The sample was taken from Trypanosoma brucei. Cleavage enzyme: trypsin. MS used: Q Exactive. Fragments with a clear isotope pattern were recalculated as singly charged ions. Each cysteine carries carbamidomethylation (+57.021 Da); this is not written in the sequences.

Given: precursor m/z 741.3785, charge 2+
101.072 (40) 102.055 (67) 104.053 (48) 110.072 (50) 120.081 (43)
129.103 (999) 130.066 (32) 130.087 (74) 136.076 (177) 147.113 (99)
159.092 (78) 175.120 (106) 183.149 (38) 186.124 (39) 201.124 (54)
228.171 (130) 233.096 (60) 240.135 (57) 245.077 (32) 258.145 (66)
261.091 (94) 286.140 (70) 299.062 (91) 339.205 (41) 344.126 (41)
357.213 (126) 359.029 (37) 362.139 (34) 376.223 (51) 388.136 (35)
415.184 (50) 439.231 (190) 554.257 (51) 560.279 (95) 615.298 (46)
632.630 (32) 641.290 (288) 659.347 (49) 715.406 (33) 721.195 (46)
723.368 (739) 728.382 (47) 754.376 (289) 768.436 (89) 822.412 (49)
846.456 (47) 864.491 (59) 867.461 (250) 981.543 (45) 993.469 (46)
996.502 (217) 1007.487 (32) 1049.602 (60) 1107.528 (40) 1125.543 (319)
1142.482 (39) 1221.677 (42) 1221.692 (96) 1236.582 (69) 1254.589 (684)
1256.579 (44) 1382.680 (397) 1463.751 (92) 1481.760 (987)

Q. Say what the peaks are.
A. 175.120 y1 +R, 439.231 y3 +TY, 554.257 y4 +D, 641.290 y5 +S, 754.376 y6 +L, 867.461 y7 +L, 996.502 y8 +E, 1125.543 y9 +E, 1254.589 y10 +E, 1382.680 y11 +K, 228.171 b2 +VK, 357.213 b3 +E, 615.298 b5 +EE, 728.382 b6 +L, 1107.528 y9-H2O, 1236.582 y10-H2O, 339.205 b3-H2O, 1481.760 precursor, 201.124 int. LS, 240.135 int. KE-H2O, 258.145 int. KE, 388.136 int. EEE, 102.055 imm. E, 136.076 imm. Y

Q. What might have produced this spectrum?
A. VKEEELLSDTYR, very high